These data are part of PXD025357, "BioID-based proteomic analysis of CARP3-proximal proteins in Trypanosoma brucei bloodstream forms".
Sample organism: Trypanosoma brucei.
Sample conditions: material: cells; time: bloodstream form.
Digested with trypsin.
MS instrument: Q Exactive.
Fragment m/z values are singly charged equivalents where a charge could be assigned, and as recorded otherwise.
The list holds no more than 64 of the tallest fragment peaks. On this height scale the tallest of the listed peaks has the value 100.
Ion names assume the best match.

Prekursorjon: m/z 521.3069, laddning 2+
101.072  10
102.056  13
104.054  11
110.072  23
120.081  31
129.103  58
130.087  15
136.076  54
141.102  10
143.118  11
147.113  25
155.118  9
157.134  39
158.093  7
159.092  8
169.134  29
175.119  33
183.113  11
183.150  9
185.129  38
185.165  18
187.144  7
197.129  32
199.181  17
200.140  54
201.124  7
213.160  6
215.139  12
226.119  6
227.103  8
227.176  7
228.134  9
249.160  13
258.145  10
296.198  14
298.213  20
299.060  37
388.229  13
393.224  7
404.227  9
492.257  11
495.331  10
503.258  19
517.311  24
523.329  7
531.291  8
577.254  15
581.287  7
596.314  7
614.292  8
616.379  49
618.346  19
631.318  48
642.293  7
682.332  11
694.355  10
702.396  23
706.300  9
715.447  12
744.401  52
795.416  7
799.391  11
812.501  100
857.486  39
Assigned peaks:
y1 +R 175.119
y3 +VN 388.229
y4 +D 503.258
y5 +Q 631.318
y6 +L 744.401
y7 +L 857.486
b2 +AL 185.129
b3 +L 298.213
y1-NH3 158.093
y5-NH3 614.292
a2 157.134
Imm-Q 101.072
Ranked matches:
#1 ALLLQDVNR | confident
Modifications: none; Elemental formula: C45H80N14O14; Precursor error: +1.3 ppm; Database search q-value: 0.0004; Protein match: Ubiquitin carboxyl-terminal hydrolase, putative (Tb11.01.7760, Q381H6); Taxon: Trypanosoma brucei; Precursor neutral mass: 1040.599 Da